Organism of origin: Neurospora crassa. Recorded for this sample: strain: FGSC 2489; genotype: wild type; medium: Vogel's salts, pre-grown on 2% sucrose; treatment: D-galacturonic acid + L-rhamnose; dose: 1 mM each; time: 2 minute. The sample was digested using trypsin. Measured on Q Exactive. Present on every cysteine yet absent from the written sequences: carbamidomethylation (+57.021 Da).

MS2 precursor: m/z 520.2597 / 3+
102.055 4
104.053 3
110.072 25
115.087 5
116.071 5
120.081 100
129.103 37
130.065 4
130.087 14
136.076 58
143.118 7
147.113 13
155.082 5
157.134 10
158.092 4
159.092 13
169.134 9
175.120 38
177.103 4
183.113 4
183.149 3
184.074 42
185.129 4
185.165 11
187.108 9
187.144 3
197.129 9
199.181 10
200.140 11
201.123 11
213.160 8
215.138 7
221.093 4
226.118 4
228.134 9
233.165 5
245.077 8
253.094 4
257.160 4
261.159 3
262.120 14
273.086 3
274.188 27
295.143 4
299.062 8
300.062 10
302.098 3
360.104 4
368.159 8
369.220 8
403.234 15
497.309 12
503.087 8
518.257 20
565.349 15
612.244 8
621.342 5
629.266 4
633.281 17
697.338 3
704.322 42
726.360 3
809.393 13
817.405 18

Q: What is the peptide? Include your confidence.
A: YGFFNILADDEVR (90%)

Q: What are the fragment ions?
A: 175.120: y1, 274.188: y2, 403.234: y3, 518.257: y4, 633.281: y5, 704.322: y6, 817.405: y7, 221.093: b2, 368.159: b3, 629.266: b5, 158.092: y1-NH3, 257.160: y2-NH3, 612.244: b5-NH3, 157.134: LA-CO internal, 185.129: LA internal, 200.140: NI-CO internal, 228.134: NI internal, 245.077: DE internal, 262.120: FN internal, 295.143: FF internal, 302.098: ADD internal, 360.104: DDE internal, 102.055: imm E, 120.081: imm F, 136.076: imm Y

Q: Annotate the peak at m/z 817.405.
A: m/z 817.405 is due to y7, that is, the last 7 residues (LADDEVR), charge 1+.